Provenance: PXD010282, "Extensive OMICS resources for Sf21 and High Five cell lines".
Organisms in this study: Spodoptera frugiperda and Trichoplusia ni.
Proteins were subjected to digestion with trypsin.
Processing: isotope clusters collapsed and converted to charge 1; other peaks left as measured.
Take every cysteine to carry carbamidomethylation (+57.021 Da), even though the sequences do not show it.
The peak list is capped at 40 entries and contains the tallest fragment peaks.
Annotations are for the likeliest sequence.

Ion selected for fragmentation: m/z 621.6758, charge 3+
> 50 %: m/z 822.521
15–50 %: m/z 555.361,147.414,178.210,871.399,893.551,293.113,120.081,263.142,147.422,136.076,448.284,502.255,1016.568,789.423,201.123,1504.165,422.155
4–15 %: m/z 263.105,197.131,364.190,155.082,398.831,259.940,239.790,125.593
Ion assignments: 120.08 immonium F, 555.36 y(5)+, 822.52 y(8)+, 871.40 b(8)+, 893.55 y(9)+
Assignment: NPPTNFEAVAPGIPVLAR
Posterior probability: 60%
Observed mass: 1862.006 Da